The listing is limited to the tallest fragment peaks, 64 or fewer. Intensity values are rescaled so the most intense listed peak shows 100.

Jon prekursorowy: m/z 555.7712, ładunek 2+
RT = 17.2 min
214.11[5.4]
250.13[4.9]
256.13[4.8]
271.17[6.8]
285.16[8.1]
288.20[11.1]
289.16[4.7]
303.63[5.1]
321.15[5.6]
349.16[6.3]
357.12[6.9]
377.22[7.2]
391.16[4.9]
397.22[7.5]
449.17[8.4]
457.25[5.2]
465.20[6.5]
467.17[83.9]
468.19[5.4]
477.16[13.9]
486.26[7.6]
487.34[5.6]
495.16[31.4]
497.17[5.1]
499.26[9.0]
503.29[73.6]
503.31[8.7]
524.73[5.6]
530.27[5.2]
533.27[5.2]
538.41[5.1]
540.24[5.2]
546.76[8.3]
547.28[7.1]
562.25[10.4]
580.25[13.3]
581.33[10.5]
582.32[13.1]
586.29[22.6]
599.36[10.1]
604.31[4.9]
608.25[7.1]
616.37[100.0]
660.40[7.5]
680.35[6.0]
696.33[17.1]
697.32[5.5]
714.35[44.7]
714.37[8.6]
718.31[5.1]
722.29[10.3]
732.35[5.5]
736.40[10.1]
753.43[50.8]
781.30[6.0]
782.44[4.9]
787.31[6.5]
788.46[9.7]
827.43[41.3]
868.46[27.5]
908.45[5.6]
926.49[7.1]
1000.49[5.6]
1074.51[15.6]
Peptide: (-17.03)-QMDHLNTLR (confidence 99%)
Modified residues: cyclisation to pyroglutamate on the N-terminus; Chemical formula: C46H75N15O15S; Monoisotopic mass: 1109.5288 Da; Precursor mass error: -0.8 ppm; Explained intensity: 49%; Cleavages seen: 6 of 8; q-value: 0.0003; Residues whose order the peaks leave open: Q1-M2, L8-R9
Fragment assignments:
214.11[5.4] [none]
250.13[4.9] [none]
256.13[4.8] [none]
271.17[6.8] [y2-NH3]
285.16[8.1] [none]
288.20[11.1] [y2]
289.16[4.7] [none]
303.63[5.1] [none]
321.15[5.6] [none]
349.16[6.3] [none]
357.12[6.9] [none]
377.22[7.2] [y6++]
391.16[4.9] [none]
397.22[7.5] [none]
449.17[8.4] [none]
457.25[5.2] [none]
465.20[6.5] [none]
467.17[83.9] [a4]
468.19[5.4] [none]
477.16[13.9] [none]
486.26[7.6] [y4-NH3]
487.34[5.6] [none]
495.16[31.4] [b4]
497.17[5.1] [none]
499.26[9.0] [none]
503.29[73.6] [y4]
503.31[8.7] [none]
524.73[5.6] [none]
530.27[5.2] [none]
533.27[5.2] [none]
538.41[5.1] [none]
540.24[5.2] [none]
546.76[8.3] [p-H2O++]
547.28[7.1] [none]
562.25[10.4] [none]
580.25[13.3] [none]
581.33[10.5] [none]
582.32[13.1] [none]
586.29[22.6] [none]
599.36[10.1] [none]
604.31[4.9] [none]
608.25[7.1] [b5]
616.37[100.0] [y5]
660.40[7.5] [none]
680.35[6.0] [none]
696.33[17.1] [none]
697.32[5.5] [none]
714.35[44.7] [none]
714.37[8.6] [none]
718.31[5.1] [none]
722.29[10.3] [b6]
732.35[5.5] [none]
736.40[10.1] [y6-NH3]
753.43[50.8] [y6]
781.30[6.0] [none]
782.44[4.9] [none]
787.31[6.5] [none]
788.46[9.7] [none]
827.43[41.3] [none]
868.46[27.5] [y7]
908.45[5.6] [none]
926.49[7.1] [none]
1000.49[5.6] [none]
1074.51[15.6] [none]

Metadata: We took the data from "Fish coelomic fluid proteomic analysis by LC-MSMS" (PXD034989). Enzyme used for proteolysis: trypsin. Acquired on timsTOF Pro.